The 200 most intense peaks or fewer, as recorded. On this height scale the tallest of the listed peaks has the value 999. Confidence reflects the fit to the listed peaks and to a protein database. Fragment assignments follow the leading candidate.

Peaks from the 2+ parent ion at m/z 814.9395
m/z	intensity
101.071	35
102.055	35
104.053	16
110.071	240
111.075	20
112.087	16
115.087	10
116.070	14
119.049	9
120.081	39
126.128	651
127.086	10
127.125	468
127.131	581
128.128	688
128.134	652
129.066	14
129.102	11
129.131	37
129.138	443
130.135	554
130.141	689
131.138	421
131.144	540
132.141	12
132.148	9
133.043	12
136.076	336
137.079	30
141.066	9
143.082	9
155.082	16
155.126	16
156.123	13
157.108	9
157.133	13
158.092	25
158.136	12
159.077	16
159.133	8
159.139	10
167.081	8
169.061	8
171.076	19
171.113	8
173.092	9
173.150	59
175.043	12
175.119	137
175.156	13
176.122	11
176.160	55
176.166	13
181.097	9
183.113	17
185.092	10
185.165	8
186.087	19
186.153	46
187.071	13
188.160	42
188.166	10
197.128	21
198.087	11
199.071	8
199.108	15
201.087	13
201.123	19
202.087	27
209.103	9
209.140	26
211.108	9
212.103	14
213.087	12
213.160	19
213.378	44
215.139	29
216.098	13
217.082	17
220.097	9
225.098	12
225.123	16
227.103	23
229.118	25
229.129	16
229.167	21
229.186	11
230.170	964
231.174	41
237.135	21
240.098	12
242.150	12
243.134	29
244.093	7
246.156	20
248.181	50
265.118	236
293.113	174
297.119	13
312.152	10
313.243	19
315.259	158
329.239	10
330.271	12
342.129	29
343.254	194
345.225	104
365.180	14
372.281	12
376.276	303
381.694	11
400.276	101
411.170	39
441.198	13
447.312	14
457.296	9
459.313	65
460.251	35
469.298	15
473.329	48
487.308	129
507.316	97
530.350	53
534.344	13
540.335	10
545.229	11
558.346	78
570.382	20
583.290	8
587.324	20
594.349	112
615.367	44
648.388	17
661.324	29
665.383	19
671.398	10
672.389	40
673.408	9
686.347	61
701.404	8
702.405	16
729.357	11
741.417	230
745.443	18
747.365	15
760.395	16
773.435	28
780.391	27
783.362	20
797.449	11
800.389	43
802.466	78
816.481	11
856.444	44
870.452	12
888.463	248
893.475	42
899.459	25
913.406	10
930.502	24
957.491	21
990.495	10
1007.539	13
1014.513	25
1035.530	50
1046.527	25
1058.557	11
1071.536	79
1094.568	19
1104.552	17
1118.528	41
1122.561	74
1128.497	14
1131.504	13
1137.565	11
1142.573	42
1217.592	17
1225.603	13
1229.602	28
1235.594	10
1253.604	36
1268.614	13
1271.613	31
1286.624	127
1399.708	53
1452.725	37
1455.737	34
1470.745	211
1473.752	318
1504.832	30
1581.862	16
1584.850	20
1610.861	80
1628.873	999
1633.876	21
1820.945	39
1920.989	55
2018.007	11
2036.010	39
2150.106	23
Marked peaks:
  376.28 y1 +K(+229.16)
  507.32 y2 +M
  594.35 y3 +S
  741.42 y4 +F
  856.44 y5 +D
  957.49 y6 +T
  1014.51 y7 +G
  1071.54 y8 +G
  1142.57 y9 +A
  1229.60 y10 +S
  1286.62 y11 +G
  343.25 b1 +(+229.16)-L
  400.28 b2 +G
  487.31 b3 +S
  558.35 b4 +A
  615.37 b5 +G
  672.39 b6 +G
  773.44 b7 +T
  888.46 b8 +D
  1035.53 b9 +F
  1122.56 b10 +S
  1253.60 b11 +M
  1268.61 y11-H2O
  469.30 b3-H2O
  540.34 b4-H2O
  870.45 b8-H2O
  1104.55 b10-H2O
  1235.59 b11-H2O
  315.26 a1
  372.28 a2
  459.31 a3
  530.35 a4
  745.44 a7
  1007.54 a9
  1094.57 a10
  1225.60 a11
  1628.87 p
  186.09 internal AGG
  198.09 internal GSA-H2O
  216.10 internal GSA
  104.05 imm M
  120.08 imm F
  230.17 intact tag
  126.13 tag reporter
  127.13 tag reporter
  127.13 tag reporter
  128.13 tag reporter
  128.13 tag reporter
  129.13 tag reporter
  129.14 tag reporter
  130.14 tag reporter
  130.14 tag reporter
  131.14 tag reporter
  131.14 tag reporter
  132.14 tag reporter isotope
  132.15 tag reporter isotope
  231.17 intact tag isotope
Peptide call: (+229.16)-LGSAGGTDFSMK(+229.16)
Probability: 0.99
Chemical formula: C65[13C]8H119N15[15N]2O22S | Precursor mass error: -0.1 ppm | Explained intensity: 70% | Bonds covered: 11 of 11 | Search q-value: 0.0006 | From protein: Protein unc-45 homolog A (UNC45A, Q9H3U1) | Neutral mass: 1627.864 Da | Order taken from the database: none

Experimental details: Source organism: Homo sapiens. Experimental condition: material: esophageal biopsy; multiplexed: Barrett's esophagus, paired adjacent normal and non-Barrett's control biopsies. Protease used: trypsin. Acquisition instrument: Q Exactive HF-X. Fragments with a clear isotope pattern were recalculated as singly charged ions.